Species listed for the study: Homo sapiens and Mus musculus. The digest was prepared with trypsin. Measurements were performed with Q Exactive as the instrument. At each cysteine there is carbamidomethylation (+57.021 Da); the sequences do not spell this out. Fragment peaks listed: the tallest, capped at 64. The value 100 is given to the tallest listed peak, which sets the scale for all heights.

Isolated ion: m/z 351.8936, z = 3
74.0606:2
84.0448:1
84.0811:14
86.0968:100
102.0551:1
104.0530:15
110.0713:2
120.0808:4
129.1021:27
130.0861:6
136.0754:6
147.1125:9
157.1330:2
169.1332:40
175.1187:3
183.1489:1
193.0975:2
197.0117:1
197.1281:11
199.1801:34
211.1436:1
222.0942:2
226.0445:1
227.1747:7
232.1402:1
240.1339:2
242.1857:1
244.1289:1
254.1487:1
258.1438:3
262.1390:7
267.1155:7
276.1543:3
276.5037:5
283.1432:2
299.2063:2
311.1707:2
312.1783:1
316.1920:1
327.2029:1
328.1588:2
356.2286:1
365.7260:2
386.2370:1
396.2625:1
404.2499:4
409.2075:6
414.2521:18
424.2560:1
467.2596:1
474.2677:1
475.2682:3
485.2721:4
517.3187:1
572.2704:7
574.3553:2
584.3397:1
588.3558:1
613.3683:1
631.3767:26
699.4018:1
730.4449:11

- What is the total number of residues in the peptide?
  10 amino acid residues.

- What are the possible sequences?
  ILPVGGIKEK
Assignment confidence: 0.99
Other candidates: nothing close

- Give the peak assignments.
  Imm-L/I (86.10) | internal-PV-CO (169.13) | a_2+ (199.18) | y_1-H2O+ (129.10) | y_6+ (631.38) | y_8++ (414.25) | Imm-K-NH3 (84.08) | y_7+ (730.44) | internal-PV (197.13) | y_1+ (147.11) | b_2+ (227.17) | y_1-NH3+ (130.09) | y_8+++ (276.50) | y_3+ (404.25) | y_2-H2O+ (258.14) | y_2+ (276.15) | y_7++ (365.73) | internal-GIK (299.21) | internal-PVGG (311.17) | y_5+ (574.36) | y_1++ (74.06) | Imm-E (102.06) | Imm-E-H2O (84.04) | y_6++ (316.19) | internal-GGIK (356.23) | y_6-H2O+ (613.37) | internal-PVG (254.15) | internal-IK (242.19) | internal-PVGGI (424.26) | internal-VGGI (327.20) | internal-LP (211.14) | internal-LP-CO (183.15) | y_3-H2O+ (386.24)